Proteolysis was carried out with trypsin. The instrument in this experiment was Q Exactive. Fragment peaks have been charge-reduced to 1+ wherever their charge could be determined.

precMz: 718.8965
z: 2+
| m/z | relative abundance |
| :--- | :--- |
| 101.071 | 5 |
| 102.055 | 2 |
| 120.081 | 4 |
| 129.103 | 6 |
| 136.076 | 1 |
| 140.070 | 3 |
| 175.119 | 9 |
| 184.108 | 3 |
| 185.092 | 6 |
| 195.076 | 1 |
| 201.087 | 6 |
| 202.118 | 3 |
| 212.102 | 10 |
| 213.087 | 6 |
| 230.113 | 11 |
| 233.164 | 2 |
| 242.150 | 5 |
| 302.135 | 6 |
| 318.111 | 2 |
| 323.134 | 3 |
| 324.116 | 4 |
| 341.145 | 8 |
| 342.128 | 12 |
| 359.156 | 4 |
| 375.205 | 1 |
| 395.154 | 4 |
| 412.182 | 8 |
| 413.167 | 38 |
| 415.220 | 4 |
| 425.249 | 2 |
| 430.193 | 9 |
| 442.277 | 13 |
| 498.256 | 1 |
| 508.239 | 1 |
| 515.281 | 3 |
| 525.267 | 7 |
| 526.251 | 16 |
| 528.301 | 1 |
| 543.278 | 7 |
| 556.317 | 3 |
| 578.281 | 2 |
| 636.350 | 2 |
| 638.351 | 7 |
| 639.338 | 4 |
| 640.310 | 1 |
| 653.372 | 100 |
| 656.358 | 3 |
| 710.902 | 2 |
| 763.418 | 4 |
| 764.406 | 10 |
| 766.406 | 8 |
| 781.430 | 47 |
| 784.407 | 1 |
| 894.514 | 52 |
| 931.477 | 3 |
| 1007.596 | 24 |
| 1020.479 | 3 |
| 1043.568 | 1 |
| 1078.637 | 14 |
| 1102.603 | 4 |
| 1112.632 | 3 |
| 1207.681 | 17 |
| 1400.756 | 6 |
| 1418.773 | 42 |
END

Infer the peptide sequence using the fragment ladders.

The precursor sits at m/z 718.8965 with charge 2+, so the neutral mass is 1435.778 Da.

y-ion ladder, read starting at the C-terminus, from H2O plus a proton (19.018):
y1 175.119: +156.101 = R
y ion 442.277: +267.158 = a gap that this step does not resolve
y ion 556.317: +114.040 = N
y ion 653.372: +97.055 = P
y ion 781.430: +128.058 = Q
y ion 894.514: +113.084 = L/I
y ion 1007.596: +113.082 = L/I
y ion 1078.637: +71.041 = A
y ion 1207.681: +129.044 = E
MH+ - last y ion: 229.10 = possibly Q + T

Here is the b series, read from the N-terminus and starting from a proton (1.007):
b2 230.113: +229.106 = possibly Q + T
b3 359.156: +129.043 = E
b4 430.193: +71.037 = A
b5 543.278: +113.085 = L/I
b6 656.358: +113.080 = L/I

Reading, N- to C-terminus: [229.106]EALLQPN[267.158]R (unresolved stretches are given as masses). I and L are not distinguished.

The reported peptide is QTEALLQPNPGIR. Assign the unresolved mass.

QT weighs 229.106, for the gap of 229.106.
PGI weighs 267.158, for the gap of 267.158.
The whole peptide comes to 1435.778 Da, against 1435.778 measured.

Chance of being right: 0.99
Peaks accounted for: 101.07 (a(1)); 102.06 (immonium E); 175.12 (y(1)); 201.09 (EA internal); 202.12 (a(2)); 212.10 (b(2)-H2O); 213.09 (b(2)-NH3); 230.11 (b(2)); 242.15 (LQ internal); 302.14 (TEA internal); 341.15 (b(3)-H2O); 342.13 (b(3)-NH3); 359.16 (b(3)); 412.18 (b(4)-H2O); 413.17 (b(4)-NH3); 415.22 (TEAL internal); 425.25 (y(4)-NH3); 430.19 (b(4)); 442.28 (y(4)); 515.28 (a(5)); 525.27 (b(5)-H2O); 526.25 (b(5)-NH3); 543.28 (b(5)); 556.32 (y(5)); 636.35 (y(6)-NH3); 638.35 (b(6)-H2O); 639.34 (b(6)-NH3); 653.37 (y(6)); 656.36 (b(6)); 764.41 (y(7)-NH3); 766.41 (b(7)-H2O); 781.43 (y(7)); 894.51 (y(8)); 1007.60 (y(9)); 1078.64 (y(10)); 1207.68 (y(11))